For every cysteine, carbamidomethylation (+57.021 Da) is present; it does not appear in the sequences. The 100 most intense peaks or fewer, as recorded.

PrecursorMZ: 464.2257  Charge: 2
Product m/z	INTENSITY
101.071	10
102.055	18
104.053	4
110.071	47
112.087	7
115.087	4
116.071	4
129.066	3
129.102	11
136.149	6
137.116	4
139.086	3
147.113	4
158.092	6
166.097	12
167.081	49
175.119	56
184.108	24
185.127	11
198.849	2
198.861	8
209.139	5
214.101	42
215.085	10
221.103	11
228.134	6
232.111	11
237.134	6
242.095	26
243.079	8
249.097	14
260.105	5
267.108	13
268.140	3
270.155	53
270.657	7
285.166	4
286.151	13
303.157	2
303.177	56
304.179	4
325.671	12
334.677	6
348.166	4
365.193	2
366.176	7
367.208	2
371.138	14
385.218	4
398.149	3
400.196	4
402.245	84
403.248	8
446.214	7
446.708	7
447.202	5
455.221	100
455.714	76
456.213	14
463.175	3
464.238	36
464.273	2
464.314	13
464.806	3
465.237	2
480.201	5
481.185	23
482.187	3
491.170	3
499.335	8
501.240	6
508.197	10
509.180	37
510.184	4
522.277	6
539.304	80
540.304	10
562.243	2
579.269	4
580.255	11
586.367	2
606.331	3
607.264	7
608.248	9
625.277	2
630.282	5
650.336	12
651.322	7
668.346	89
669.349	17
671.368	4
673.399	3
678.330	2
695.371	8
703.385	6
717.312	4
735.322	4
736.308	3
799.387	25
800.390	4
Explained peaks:
- 101.071: a1
- 102.055: immonium E
- 104.053: immonium M
- 110.071: immonium H
- 112.087: immonium R-NH3
- 158.092: y1-NH3
- 175.119: y1
- 209.139: internal HV-CO
- 228.134: internal VQ
- 232.111: a2
- 237.134: internal HV
- 242.095: b2-H2O
- 243.079: b2-NH3
- 249.097: internal EH-H2O
- 260.105: b2
- 267.108: internal EH
- 270.155: y4++
- 270.657: y4++ M+1
- 285.166: y2-H2O
- 286.151: y2-NH3
- 303.177: y2
- 304.179: y2 M+1
- 325.671: y5-H2O++
- 334.677: y5++
- 348.166: internal EHV-H2O
- 365.193: internal HVQ
- 366.176: internal EHV
- 371.138: b3-H2O
- 385.218: y3-NH3
- 398.149: internal MEH
- 400.196: y6++
- 402.245: y3
- 403.248: y3 M+1
- 455.221: precursor-H2O++
- 455.714: precursor-NH3++
- 456.213: precursor-NH3++ M+1
- 508.197: b4-H2O
- 509.180: b4-NH3
- 510.184: b4-NH3 M+1
- 522.277: y4-NH3
- 539.304: y4
- 540.304: y4 M+1
- 607.264: b5-H2O
- 608.248: b5-NH3
- 625.277: b5
- 650.336: y5-H2O
- 651.322: y5-NH3
- 668.346: y5
- 669.349: y5 M+1
- 735.322: b6-H2O
- 736.308: b6-NH3
- 799.387: y6
- 800.390: y6 M+1
Candidate sequences:
1. QMEHVQR (very high, 99%)
Modified residues: none
Theoretical neutral mass: 926.4392 Da
Mass error: -2.6 ppm
From protein: THO complex subunit 2 (THOC2, Q8NI27)
Position in protein: 945-951
Measured neutral mass: 926.437 Da

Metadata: Source species: Homo sapiens. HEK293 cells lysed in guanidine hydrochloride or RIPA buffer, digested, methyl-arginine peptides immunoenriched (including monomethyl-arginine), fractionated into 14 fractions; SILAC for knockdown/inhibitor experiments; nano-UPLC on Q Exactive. The sample: strain: HEK293; material: cells; extract: total proteome; method: SILAC labelling; fraction: 08. Protease used: trypsin. Spectra were acquired by HCD fragmentation.